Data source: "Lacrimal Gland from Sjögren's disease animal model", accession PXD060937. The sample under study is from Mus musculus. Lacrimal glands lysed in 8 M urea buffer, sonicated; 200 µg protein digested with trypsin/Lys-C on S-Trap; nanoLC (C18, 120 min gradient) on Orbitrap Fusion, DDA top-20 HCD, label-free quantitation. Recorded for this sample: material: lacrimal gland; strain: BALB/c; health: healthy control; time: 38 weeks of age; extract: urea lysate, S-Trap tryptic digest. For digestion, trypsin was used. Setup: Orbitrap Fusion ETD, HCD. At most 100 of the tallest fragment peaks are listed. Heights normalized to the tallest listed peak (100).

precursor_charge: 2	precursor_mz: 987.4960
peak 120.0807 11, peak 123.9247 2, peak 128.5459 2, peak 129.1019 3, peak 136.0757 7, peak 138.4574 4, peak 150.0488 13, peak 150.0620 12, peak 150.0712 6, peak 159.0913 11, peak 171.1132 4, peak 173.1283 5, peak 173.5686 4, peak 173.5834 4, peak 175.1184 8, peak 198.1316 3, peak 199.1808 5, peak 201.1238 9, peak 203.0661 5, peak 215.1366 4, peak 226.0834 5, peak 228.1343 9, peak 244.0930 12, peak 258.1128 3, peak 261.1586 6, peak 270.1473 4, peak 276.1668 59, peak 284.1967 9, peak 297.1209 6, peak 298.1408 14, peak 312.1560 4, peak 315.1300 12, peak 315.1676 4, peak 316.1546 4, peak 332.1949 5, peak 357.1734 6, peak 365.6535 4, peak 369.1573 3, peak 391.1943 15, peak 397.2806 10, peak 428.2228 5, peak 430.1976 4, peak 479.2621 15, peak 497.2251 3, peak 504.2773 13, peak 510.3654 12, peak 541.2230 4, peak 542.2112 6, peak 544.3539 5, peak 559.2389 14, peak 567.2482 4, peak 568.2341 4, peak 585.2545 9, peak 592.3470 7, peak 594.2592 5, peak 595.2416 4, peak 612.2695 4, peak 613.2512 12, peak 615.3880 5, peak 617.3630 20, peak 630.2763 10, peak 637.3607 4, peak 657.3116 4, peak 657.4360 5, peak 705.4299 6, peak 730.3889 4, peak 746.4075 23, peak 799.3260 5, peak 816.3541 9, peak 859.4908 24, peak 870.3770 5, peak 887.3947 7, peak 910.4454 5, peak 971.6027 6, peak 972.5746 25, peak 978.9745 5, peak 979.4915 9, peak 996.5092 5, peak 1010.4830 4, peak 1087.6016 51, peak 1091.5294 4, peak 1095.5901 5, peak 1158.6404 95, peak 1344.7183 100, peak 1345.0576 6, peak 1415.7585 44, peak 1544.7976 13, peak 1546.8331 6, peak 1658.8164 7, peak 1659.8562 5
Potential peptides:
- DSLNEAWADLLELLDTR (confidence 99%)
Chemical formula: C86H136N22O31; Mass error: +1.7 ppm; Explained intensity: 68%; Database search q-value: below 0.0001; From protein: Spectrin beta chain (Sptbn2, Q68FG2); Protein's organism: Mus musculus; Order not shown by the fragments: D1-S2
Matched peaks: 175.1184 y1, 276.1668 y2, 391.1943 y3, 504.2773 y4, 617.3630 y5, 746.4075 y6, 859.4908 y7, 972.5746 y8, 1087.6016 y9, 1158.6404 y10, 1344.7183 y11, 1415.7585 y12, 1544.7976 y13, 203.0661 b2, 316.1546 b3, 430.1976 b4, 559.2389 b5, 630.2763 b6, 816.3541 b7, 887.3947 b8, 298.1408 b3-H2O, 541.2230 b5-H2O, 542.2112 b5-NH3, 612.2695 b6-H2O, 613.2512 b6-NH3, 799.3260 b7-NH3, 978.9745 precursor-NH3(2+), 173.1283 internal SL-CO, 201.1238 internal SL, 226.0834 internal NE-H2O, 228.1343 internal LN, 244.0930 internal NE, 297.1209 internal NEA-H2O, 315.1300 internal NEA, 315.1676 internal SLN, 159.0913 imm(W)